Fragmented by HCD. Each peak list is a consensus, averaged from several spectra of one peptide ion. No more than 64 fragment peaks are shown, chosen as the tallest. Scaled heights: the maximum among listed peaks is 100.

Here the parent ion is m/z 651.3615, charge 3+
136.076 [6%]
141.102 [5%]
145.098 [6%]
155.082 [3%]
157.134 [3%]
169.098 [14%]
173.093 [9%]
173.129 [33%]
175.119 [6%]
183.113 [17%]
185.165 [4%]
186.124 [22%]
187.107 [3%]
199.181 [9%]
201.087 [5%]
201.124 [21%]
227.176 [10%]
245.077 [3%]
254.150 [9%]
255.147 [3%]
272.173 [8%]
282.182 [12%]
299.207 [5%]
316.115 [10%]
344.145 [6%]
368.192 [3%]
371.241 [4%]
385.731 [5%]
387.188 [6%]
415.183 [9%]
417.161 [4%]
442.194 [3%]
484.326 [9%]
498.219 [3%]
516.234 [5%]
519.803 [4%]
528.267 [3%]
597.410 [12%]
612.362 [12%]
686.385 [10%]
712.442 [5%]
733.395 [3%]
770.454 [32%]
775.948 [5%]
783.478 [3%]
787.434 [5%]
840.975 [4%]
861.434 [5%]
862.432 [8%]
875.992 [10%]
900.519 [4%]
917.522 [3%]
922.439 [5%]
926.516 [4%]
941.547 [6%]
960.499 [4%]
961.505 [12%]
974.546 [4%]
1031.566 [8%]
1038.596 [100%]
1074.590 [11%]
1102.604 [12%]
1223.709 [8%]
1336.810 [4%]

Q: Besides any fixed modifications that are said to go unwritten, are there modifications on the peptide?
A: Yes, the peptide is modified: carboxymethylation on K8.

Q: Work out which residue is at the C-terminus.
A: R (arginine).

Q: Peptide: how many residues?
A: The peptide is 18 residues long.

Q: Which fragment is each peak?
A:
175.119	y1
272.173	y2
371.241	y3
186.124	y3++
484.326	y4
597.410	y5
299.207	y5++
712.442	y6
783.478	y7
941.547	y9
1038.596	y10
519.803	y10++
201.124	b2
516.234	b5
255.147	y2-NH3
183.113	b2-H2O
254.150	b3-H2O
498.219	b5-H2O
173.129	a2
145.098	internal-TA-CO
155.082	internal-PG
173.093	internal-TA
199.181	internal-IL-CO
201.087	internal-AE
227.176	internal-IL
245.077	internal-ED
316.115	internal-AED
344.145	internal-EDV
415.183	internal-AEDV
417.161	internal-TAED
442.194	internal-PGTAD

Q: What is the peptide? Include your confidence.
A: VTAEDVLK[Carboxymethyl]PGTADILVPR - 0.99

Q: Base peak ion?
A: Ion y10 is the peak at m/z 1038.596: the last 10 residues (PGTADILVPR), charge 1+.